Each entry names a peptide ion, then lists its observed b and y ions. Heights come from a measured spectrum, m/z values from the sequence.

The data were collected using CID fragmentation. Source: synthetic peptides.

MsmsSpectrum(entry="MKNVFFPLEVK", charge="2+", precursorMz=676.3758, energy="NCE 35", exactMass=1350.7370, mzs=np.array([879.497, 1092.609, 732.429, 585.361, 978.566, 1106.570, 620.323, 473.254, 610.856, 767.391, 260.143, 374.186, 1205.639, 246.181, 603.323, 977.528, 375.224, 489.267, 553.789, 488.308]), intensities=np.array([100, 92, 46, 37, 31, 25, 23, 22, 21, 21, 14, 11, 10, 8, 5, 4, 3, 2, 2, 1]), assignment=["y7+", "y9+", "y6+", "y5+", "y8+", "b9+", "b5+", "b4+", "y10++", "b6+", "b2+", "b3+", "b10+", "y2+", "b10++", "b8+", "y3+", "b8++", "b9++", "y4+"])

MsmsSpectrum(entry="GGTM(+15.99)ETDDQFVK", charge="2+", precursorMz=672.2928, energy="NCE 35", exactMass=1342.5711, mzs=np.array([852.410, 1197.473, 981.452, 615.271, 751.362, 564.747, 636.335, 393.250, 492.176, 521.308, 823.277, 951.336, 1098.404, 363.133, 593.224, 643.782, 708.250, 246.181, 1128.488]), intensities=np.array([100, 84, 74, 68, 68, 63, 53, 42, 32, 32, 26, 21, 21, 16, 16, 16, 16, 11, 11]), assignment=["y7+", "b11+", "y8+", "y10++", "y6+", "y9++", "y5+", "y3+", "b5+", "y4+", "b8+", "b9+", "b10+", "b4+", "b6+", "y11++", "b7+", "y2+", "y9+"])

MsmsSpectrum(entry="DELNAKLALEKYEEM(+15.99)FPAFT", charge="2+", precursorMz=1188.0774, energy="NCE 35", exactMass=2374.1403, mzs=np.array([1128.548, 1097.584, 1940.931, 1055.014, 1130.564, 968.541, 784.420, 855.457, 1278.571, 435.224, 1517.785, 1407.614, 543.241, 1225.679, 1591.735, 1520.698, 1646.827, 582.292, 1793.863, 970.969, 1704.819, 1388.742, 987.413, 1150.476, 671.336, 952.479, 1019.496, 729.328, 858.370, 897.435, 1066.043, 1009.501, 1832.914, 472.204, 916.961, 759.396, 823.917, 358.161, 704.310, 760.853]), intensities=np.array([100, 50, 41, 37, 29, 28, 27, 27, 27, 26, 25, 21, 19, 19, 19, 18, 18, 17, 17, 15, 14, 12, 8, 8, 7, 7, 7, 5, 5, 5, 5, 4, 4, 3, 3, 2, 2, 1, 1, 1]), assignment=["b19++", "b10+", "b16+", "b18++", "y19++", "b9+", "b7+", "b8+", "y10+", "y4+", "b13+", "y11+", "b5+", "b11+", "y13+", "y12+", "b14+", "y5+", "b15+", "b16++", "y14+", "b12+", "y8+", "y9+", "b6+", "y16++", "b17++", "y6+", "y7+", "b15++", "y18++", "y17++", "y15+", "b4+", "y15++", "b13++", "b14++", "b3+", "y11++", "y12++"])

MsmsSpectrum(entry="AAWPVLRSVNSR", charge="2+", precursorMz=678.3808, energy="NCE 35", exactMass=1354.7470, mzs=np.array([514.304, 562.294, 607.344, 980.568, 1181.643, 794.467, 1094.611, 329.161, 475.262, 1027.601, 638.366, 376.194, 642.862, 426.214, 591.325, 416.243, 525.282, 547.809, 718.395, 881.499, 262.151, 359.701, 831.480, 930.548, 397.737, 441.253, 490.787]), intensities=np.array([100, 60, 58, 37, 26, 23, 23, 21, 21, 21, 16, 14, 14, 12, 12, 9, 9, 9, 9, 9, 7, 7, 7, 7, 5, 5, 5]), assignment=["y9++", "y5+", "y10++", "b9+", "b11+", "b7+", "b10+", "b3+", "y4+", "y9+", "b6+", "y3+", "y11++", "b4+", "b11++", "y7++", "b5+", "b10++", "y6+", "b8+", "y2+", "y6++", "y7+", "y8+", "b7++", "b8++", "b9++"])

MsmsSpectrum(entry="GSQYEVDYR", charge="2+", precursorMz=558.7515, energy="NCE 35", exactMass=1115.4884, mzs=np.array([844.384, 486.725, 453.209, 681.320, 552.278, 338.182, 664.294, 436.183, 530.241, 779.321, 273.119, 942.384, 565.225, 972.442, 175.119, 276.642]), intensities=np.array([100, 73, 70, 70, 52, 45, 38, 32, 28, 28, 17, 10, 5, 5, 3, 3]), assignment=["y6+", "y7++", "y3+", "y5+", "y4+", "y2+", "b6+", "b4+", "y8++", "b7+", "b3+", "b8+", "b5+", "y7+", "y1+", "y4++"])

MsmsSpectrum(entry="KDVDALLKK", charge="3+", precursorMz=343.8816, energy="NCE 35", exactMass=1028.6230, mzs=np.array([286.710, 451.271, 388.292, 458.225, 529.262, 393.758, 251.192, 275.208, 501.376, 147.113, 194.650, 442.266, 642.346, 687.440, 572.413]), intensities=np.array([100, 44, 41, 24, 14, 8, 7, 7, 7, 5, 5, 5, 3, 3, 2]), assignment=["y5++", "y8++", "y3+", "b4+", "b5+", "y7++", "y4++", "y2+", "y4+", "y1+", "y3++", "b8++", "b6+", "y6+", "y5+"])

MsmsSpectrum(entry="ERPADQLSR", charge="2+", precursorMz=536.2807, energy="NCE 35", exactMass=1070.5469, mzs=np.array([471.759, 503.294, 786.410, 569.268, 286.151, 393.709, 618.321, 897.442, 175.119, 810.410, 227.624, 375.235, 454.241, 689.358, 697.326, 262.151]), intensities=np.array([100, 71, 62, 58, 16, 12, 6, 6, 4, 4, 3, 3, 3, 3, 3, 1]), assignment=["y8++", "y4+", "y7+", "b5+", "b2+", "y7++", "y5+", "b8+", "y1+", "b7+", "b4++", "y3+", "b4+", "y6+", "b6+", "y2+"])